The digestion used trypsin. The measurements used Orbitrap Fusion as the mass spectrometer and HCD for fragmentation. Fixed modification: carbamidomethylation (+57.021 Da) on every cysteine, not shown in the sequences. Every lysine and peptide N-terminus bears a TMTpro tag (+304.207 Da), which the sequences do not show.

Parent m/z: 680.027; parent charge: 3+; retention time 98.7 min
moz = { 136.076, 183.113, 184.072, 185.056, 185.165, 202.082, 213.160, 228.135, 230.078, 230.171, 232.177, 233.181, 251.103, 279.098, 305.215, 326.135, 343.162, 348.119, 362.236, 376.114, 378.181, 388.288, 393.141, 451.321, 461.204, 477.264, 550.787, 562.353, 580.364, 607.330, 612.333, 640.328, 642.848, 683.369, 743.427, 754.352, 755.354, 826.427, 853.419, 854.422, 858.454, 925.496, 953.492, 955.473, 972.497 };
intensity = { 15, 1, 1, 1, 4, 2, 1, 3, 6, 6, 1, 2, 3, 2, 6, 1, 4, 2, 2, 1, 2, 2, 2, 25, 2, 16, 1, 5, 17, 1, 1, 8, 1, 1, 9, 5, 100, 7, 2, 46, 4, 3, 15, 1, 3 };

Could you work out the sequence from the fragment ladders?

With a charge of 3+, the precursor at m/z 680.027 amounts to 2037.059 Da as a neutral molecule.

y series, C-terminal residue first, counted from water plus a proton (19.018):
y1 451.321: +432.303 = K(+304.21)
y2 580.364: +129.043 = E
y3 743.427: +163.063 = Y
y4 858.454: +115.027 = D
y5 972.497: +114.043 = N
Interval from the last y ion to the full peptide (MH+): 1065.57 = a gap, not read here

For the b series, read from the N-terminus and start from a proton (1.007):
b1 362.236: +361.229 = G with the terminal +304.21
b2 477.264: +115.028 = D
b3 640.328: +163.064 = Y
b4 755.354: +115.026 = D
b5 854.422: +99.068 = V
b6 953.492: +99.070 = V

The complement of y 972.497 lies 113.08 from b 953.492: L/I

The matching sequence is GDYDVVINDYEK, which has a calculated mass of 2037.055 Da. The masses do not tell L from I, so that choice is not read from the ladders.

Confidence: near certain
Annotation:
- 451.321: y1
- 580.364: y2
- 743.427: y3
- 858.454: y4
- 972.497: y5
- 362.236: b1
- 477.264: b2
- 640.328: b3
- 755.354: b4
- 854.422: b5
- 953.492: b6
- 562.353: y2-H2O
- 955.473: y5-NH3
- 612.333: a3
- 826.427: a5
- 925.496: a6
- 185.165: int VI-CO
- 202.082: int ND-CO
- 213.160: int VI
- 228.135: int IN
- 230.078: int ND
- 251.103: int DY-CO
- 279.098: int DY
- 343.162: int IND
- 393.141: int NDY
- 136.076: Imm-Y
- 305.215: tag ion